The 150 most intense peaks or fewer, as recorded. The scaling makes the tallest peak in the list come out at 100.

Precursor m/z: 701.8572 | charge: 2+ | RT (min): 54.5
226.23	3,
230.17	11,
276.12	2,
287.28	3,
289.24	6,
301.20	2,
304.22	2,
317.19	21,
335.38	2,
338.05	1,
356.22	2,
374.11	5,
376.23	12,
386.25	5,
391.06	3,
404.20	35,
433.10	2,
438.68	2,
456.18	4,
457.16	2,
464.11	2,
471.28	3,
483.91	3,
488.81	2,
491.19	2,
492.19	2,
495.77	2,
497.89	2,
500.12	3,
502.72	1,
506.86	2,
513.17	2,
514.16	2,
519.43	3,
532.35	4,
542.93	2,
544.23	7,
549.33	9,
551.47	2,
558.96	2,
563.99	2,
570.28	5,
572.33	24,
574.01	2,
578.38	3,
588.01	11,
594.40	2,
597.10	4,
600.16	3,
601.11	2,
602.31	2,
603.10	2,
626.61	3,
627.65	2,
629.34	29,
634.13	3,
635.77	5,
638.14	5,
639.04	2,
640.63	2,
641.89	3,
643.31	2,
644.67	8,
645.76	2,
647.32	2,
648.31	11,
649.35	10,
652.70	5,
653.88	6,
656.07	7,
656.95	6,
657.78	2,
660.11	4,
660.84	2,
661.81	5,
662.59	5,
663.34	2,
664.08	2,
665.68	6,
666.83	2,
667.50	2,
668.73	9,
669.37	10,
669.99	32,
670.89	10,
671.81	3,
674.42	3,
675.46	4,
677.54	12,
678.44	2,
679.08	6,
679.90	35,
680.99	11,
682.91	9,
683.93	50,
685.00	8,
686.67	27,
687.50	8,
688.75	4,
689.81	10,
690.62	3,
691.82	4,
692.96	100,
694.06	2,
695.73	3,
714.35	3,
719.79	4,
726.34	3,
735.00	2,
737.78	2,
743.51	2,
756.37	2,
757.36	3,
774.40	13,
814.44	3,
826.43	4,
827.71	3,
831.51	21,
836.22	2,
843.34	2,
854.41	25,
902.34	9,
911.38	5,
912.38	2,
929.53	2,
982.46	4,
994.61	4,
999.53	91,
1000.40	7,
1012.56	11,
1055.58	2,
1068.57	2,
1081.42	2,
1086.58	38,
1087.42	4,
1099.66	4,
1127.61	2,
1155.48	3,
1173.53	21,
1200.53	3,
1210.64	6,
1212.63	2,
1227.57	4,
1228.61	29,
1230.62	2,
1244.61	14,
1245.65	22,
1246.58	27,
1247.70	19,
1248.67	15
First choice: [TMT6plex]-SSPAGPQGTSER
Posterior probability: 99%
Alternatives: nothing close
Modifications: a TMT 6/10/11-plex tag on the N-terminus | Error: -3.7 ppm | Intensity explained: 43%
Fragment matches:
ion	m/z
a1	289.24
y2	304.22
b1	317.19
a2	376.23
b2-H2O	386.25
b2	404.20
y5	549.33
b4	572.33
b5	629.34
parent-H2O^2+	692.96
b6	726.34
y7-H2O	756.37
y7-NH3	757.36
y7	774.40
y8	831.51
b7	854.41
y9	902.34
y10-NH3	982.46
b9-H2O	994.61
y10	999.53
y10 M+1	1000.40
b9	1012.56
y11-H2O	1068.57
y11	1086.58
y11 M+1	1087.42
b10	1099.66
b11-H2O	1210.64
b11	1228.61

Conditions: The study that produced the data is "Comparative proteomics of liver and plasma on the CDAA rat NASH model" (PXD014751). Sample source (organism): Rattus norvegicus. Sample details: strain: Han Wistar (RjHan:WI); time: 12 weeks on diet; diet: CDAA and CSAA animals mixed in one TMT plex. Proteins were proteolysed with trypsin. The spectra come from Orbitrap Fusion Lumos, and fragmentation was by CID. Fragments were measured at unit resolution, so match them within 0.5 m/z.